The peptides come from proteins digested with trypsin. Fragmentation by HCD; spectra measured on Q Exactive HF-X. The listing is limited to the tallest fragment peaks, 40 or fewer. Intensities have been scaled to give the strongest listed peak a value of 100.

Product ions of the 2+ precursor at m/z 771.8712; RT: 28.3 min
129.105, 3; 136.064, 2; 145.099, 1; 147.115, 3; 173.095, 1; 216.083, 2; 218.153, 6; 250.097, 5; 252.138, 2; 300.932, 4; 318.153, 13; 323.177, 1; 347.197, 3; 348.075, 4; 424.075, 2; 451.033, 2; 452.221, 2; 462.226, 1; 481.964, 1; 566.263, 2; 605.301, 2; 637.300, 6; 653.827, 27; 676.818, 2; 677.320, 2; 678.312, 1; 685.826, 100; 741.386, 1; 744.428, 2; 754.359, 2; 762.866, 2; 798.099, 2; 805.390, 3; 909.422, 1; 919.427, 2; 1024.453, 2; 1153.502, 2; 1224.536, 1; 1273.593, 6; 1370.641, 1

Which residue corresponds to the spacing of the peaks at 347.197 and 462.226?
Between the peaks lies a gap of 115.029, matching aspartate (D), for which the residue mass is 115.027.

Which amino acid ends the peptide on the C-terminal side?
Lysine, written K.

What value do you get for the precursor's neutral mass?
Taking the proton mass 1.00728 off the m/z and then multiplying by 2 gives 1541.728 Da.

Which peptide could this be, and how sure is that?
ATPPQENPM[+15.9949]VDEAK - 99%

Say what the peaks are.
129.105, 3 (y1-H2O); 136.064, 2 (none); 145.099, 1 (a2); 147.115, 3 (y1); 173.095, 1 (b2); 216.083, 2 (none); 218.153, 6 (y2); 250.097, 5 (none); 252.138, 2 (b3-H2O); 300.932, 4 (none); 318.153, 13 (none); 323.177, 1 (internal PPQ); 347.197, 3 (y3); 348.075, 4 (none); 424.075, 2 (none); 451.033, 2 (none); 452.221, 2 (internal PPQE); 462.226, 1 (y4); 481.964, 1 (none); 566.263, 2 (internal PPQEN); 605.301, 2 (y11-CH4SO++); 637.300, 6 (y11++); 653.827, 27 (y12-CH4SO++); 676.818, 2 (y12-H2O++); 677.320, 2 (y12-H2O++ M+1); 678.312, 1 (none); 685.826, 100 (y12++); 741.386, 1 (y7-CH4SO); 744.428, 2 (none); 754.359, 2 (none); 762.866, 2 (parent-H2O++); 798.099, 2 (none); 805.390, 3 (y7); 909.422, 1 (none); 919.427, 2 (y8); 1024.453, 2 (none); 1153.502, 2 (none); 1224.536, 1 (none); 1273.593, 6 (y11); 1370.641, 1 (y12)

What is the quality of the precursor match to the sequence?
The calculated value is m/z 771.8589, and the resulting error is +16.0 ppm.

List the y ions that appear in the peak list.
y1, y2, y3, y4, y7, y8, y11 and y12.

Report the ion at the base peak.
Identity of m/z 685.826: y12++ - the last 12 residues (PPQENPMVDEAK), charge 2+.